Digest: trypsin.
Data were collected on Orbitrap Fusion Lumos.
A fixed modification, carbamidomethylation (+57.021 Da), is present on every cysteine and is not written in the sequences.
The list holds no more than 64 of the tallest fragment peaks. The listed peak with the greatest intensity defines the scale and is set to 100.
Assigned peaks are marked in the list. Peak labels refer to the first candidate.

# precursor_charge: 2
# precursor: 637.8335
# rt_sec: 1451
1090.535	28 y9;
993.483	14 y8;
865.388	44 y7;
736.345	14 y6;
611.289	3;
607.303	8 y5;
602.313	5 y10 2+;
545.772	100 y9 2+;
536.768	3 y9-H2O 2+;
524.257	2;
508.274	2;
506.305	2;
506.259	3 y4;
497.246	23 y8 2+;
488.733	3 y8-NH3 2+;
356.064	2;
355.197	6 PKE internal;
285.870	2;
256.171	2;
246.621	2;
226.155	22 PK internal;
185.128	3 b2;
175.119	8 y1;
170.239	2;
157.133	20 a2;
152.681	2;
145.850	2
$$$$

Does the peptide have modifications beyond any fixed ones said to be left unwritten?
None.

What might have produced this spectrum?
ALPKEETTTER
Probability: 0.99

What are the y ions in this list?
y1, y4, y5, y6, y7, y8, y9 and y10.

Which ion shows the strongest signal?
Peak at m/z 545.772, assigned y9 2+: the last 9 residues (PKEETTTER), charge 2+.